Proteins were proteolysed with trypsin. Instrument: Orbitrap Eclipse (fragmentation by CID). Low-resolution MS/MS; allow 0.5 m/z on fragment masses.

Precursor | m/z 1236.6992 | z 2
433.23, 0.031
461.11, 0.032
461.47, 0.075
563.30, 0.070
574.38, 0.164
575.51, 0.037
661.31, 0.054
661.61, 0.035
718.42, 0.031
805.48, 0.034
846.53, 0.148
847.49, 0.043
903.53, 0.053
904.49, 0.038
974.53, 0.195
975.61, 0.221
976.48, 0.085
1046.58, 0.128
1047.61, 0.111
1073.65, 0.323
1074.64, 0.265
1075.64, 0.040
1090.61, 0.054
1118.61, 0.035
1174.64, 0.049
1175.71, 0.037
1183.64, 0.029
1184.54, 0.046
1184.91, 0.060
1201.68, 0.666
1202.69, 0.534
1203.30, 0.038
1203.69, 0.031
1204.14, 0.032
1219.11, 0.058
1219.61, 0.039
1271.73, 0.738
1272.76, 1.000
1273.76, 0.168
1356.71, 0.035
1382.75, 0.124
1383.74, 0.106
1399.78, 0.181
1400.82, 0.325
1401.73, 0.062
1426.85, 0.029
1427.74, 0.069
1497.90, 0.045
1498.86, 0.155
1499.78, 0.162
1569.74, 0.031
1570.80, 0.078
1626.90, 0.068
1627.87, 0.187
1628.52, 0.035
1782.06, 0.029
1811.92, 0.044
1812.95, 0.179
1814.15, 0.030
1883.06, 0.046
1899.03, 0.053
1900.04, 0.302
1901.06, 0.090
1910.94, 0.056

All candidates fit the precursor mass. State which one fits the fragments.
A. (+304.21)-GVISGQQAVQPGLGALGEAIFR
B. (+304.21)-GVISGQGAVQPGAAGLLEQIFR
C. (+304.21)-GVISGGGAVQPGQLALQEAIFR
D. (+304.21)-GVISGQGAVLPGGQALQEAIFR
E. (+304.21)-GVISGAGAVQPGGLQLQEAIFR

Option B: (+304.21)-GVISGQGAVQPGAAGLLEQIFR. Counting the matched b and y ions gives 15 for A, 23 for B, 8 for C, 15 for D and 9 for E.

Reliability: 0.99
Matched peaks: a2 at 433.23, b2 at 461.47, y4 at 563.30, b3 at 574.38, b3 iso1 at 575.51, b4 at 661.31, b5 at 718.42, y6 at 805.48, b6 at 846.53, b6 iso1 at 847.49, b7 at 903.53, b7 iso1 at 904.49, b8 at 974.53, y8 at 975.61, y8 iso1 at 976.48, y9 at 1046.58, b9 at 1073.65, b9 iso1 at 1074.64, y11 at 1174.64, y11 iso1 at 1175.71, b10-H2O at 1183.64, b10-NH3 at 1184.54, b10 at 1201.68, b10 iso1 at 1202.69, y12 at 1271.73, y13-NH3 at 1382.75, y13-NH3 iso1 at 1383.74, y13 at 1399.78, b13 at 1426.85, b14 at 1497.90, y14 at 1498.86, y14 iso1 at 1499.78, y15 at 1569.74, y16 at 1626.90, y18 at 1811.92, y19 at 1899.03